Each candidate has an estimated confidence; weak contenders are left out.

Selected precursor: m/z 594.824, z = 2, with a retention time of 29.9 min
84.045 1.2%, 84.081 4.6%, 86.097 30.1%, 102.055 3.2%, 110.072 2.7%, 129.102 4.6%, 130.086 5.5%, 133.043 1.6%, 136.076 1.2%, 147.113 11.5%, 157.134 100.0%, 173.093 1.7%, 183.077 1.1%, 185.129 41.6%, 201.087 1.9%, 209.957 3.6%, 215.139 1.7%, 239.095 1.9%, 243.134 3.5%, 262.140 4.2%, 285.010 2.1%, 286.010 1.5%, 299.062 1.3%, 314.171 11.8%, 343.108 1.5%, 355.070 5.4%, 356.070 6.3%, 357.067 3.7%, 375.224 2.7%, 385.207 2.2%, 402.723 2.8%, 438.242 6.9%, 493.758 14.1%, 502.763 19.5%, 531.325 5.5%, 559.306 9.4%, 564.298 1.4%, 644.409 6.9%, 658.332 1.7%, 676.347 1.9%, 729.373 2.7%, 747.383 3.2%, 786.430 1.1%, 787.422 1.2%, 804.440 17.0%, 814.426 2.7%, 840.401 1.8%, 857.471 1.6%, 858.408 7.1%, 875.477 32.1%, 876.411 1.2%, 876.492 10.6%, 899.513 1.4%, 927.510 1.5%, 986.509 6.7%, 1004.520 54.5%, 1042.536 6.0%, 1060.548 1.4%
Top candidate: AIEAC(cam)LRLDK - high
Modifications: carbamidomethylation on C5
Calculated monoisotopic mass: 1187.6332 Da
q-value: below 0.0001
Source protein: Phosphoenolpyruvate synthase (ppsA, Q0KA33)
Organism: Cupriavidus necator
Fragment annotation:
imm(E-H2O)	84.045
imm(K-NH3)	84.081
imm(L/I)	86.097
imm(E)	102.055
y(1)-H2O+	129.102
y(1)-NH3+	130.086
imm(C(cam))	133.043
y(1)+	147.113
a(2)+	157.134
internal EA-CO	173.093
internal EA-H2O	183.077
b(2)+	185.129
internal EA	201.087
internal IE-CO	215.139
internal IE	243.134
y(2)+	262.140
b(3)+	314.171
y(3)+	375.224
b(4)+	385.207
y(6)++	402.723
y(7)++	438.242
y(8)-H2O++	493.758
y(8)++	502.763
y(4)+	531.325
y(9)++	559.306
y(5)+	644.409
y(6)-H2O+	786.430
y(6)+	804.440
b(7)+	814.426
y(7)-H2O+	857.471
y(7)+	875.477
a(8)+	899.513
b(8)+	927.510
y(8)-H2O+	986.509
y(8)+	1004.520
b(9)+	1042.536

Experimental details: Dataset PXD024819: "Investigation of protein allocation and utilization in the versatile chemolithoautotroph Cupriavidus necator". The biological material was derived from Cupriavidus necator H16. Digestion was done with trypsin. The instrument in this experiment was Q Exactive HF; ions were fragmented by HCD.